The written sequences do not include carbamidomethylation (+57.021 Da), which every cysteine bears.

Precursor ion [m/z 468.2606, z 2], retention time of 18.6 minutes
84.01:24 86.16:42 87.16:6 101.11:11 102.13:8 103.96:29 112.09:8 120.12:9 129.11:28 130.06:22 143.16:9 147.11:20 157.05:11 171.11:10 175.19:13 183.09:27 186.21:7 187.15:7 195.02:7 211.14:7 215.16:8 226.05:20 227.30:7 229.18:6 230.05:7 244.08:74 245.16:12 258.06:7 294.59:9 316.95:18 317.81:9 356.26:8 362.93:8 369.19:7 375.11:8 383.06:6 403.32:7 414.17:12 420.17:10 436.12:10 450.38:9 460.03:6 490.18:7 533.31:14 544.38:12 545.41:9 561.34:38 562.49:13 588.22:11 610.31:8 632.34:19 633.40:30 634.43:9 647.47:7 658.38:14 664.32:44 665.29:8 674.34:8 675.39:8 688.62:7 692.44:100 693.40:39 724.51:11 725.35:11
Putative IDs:
1) RFVSAMPK	99%
PTMs: none
Share of listed intensity explained: 43%
Cleavages seen: 6 of 7
From protein: GTPase-activating protein and VPS9 domain-containing protein 1 (GAPVD1, Q14C86)
Residues: 981-988
Organism: Homo sapiens
Neutral mass: 934.507 Da
Residues whose order the peaks leave open: R1-F2
Marked peaks:
84.01 24 ?
86.16 42 ?
87.16 6 ?
101.11 11 ?
102.13 8 ?
103.96 29 M immonium
112.09 8 ?
120.12 9 F immonium
129.11 28 a1+ or y1-H2O+
130.06 22 ?
143.16 9 ?
147.11 20 y1+
157.05 11 ?
171.11 10 ?
175.19 13 ?
183.09 27 ?
186.21 7 ?
187.15 7 ?
195.02 7 ?
211.14 7 ?
215.16 8 ?
226.05 20 ?
227.30 7 ?
229.18 6 ?
230.05 7 ?
244.08 74 y2+
245.16 12 ?
258.06 7 ?
294.59 9 ?
316.95 18 ?
317.81 9 ?
356.26 8 ?
362.93 8 ?
369.19 7 ?
375.11 8 y3+ or a3+
383.06 6 ?
403.32 7 b3+
414.17 12 ?
420.17 10 ?
436.12 10 ?
450.38 9 ?
460.03 6 ?
490.18 7 b4+
533.31 14 y5+
544.38 12 b5-NH3+
545.41 9 ?
561.34 38 b5+
562.49 13 b5+ M+1
588.22 11 ?
610.31 8 ?
632.34 19 y6+
633.40 30 ?
634.43 9 ?
647.47 7 ?
658.38 14 ?
664.32 44 ?
665.29 8 ?
674.34 8 b6-H2O+
675.39 8 b6-NH3+
688.62 7 ?
692.44 100 b6+
693.40 39 b6+ M+1
724.51 11 ?
725.35 11 ?

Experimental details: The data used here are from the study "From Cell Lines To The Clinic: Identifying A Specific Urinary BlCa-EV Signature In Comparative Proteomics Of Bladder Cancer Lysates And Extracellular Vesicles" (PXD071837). The material is from Homo sapiens. The protease here was trypsin. Tandem mass spectra were obtained on Orbitrap Eclipse by means of HCD fragmentation. Fragment masses are of low resolution, good to about 0.5 m/z.